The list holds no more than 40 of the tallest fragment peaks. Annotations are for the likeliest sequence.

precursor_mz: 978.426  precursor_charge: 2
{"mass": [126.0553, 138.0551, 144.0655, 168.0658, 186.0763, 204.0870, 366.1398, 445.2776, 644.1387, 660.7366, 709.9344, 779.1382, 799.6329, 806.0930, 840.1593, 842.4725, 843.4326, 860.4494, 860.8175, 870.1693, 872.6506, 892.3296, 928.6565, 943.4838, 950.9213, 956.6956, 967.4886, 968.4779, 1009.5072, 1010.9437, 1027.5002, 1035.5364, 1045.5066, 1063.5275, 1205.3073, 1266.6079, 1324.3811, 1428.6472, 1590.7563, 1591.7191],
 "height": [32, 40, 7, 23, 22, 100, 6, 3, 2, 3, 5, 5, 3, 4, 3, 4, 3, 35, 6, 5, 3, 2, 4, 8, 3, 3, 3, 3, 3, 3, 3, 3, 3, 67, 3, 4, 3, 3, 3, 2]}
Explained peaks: none
Best match: none found
Precursor neutral mass: 1954.837 Da

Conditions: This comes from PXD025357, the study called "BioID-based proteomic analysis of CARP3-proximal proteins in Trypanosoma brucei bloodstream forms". The sample comes from Trypanosoma brucei. The peptides result from digestion with trypsin. For these measurements the instrument was Q Exactive. Charge deconvolution was applied to those fragments whose charge was readable.